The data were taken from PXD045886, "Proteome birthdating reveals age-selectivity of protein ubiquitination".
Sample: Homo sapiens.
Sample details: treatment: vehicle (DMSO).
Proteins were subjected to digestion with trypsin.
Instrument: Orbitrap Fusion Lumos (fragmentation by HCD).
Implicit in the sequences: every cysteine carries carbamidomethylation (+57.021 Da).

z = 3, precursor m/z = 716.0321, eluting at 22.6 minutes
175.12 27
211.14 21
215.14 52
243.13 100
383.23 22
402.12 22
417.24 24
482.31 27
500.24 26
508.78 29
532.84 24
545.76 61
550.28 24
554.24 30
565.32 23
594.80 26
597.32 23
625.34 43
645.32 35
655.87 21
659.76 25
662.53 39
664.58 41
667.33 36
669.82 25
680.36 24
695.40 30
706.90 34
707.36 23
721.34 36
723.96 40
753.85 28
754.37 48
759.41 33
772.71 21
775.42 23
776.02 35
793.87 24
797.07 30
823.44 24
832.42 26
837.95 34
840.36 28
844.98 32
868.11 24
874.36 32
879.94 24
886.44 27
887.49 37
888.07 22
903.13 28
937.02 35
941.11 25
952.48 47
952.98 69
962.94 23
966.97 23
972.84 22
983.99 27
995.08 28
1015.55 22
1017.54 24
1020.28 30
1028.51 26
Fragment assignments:
- y1, 175.12
- y3, 417.24
- y6, 887.49
- y7, 1015.55
- y16^2, 952.48
- b2, 243.13
- y15-17^2, 886.44
- a2, 215.14
- y16^2 iso1, 952.98
Sequence: IEDGNDFGVAIQEK[GG]VLER
ID confidence: 0.90
Modifications: a diglycine remnant of ubiquitin on K14
Calculated monoisotopic mass: 2145.0702 Da
Error: +2.0 ppm
Backbone bonds with an ion: 5 of 17
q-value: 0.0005
Precursor neutral mass: 2145.074 Da
Stretches of unproven order: I1-E2, D3-I11, E13-V15, L16-E17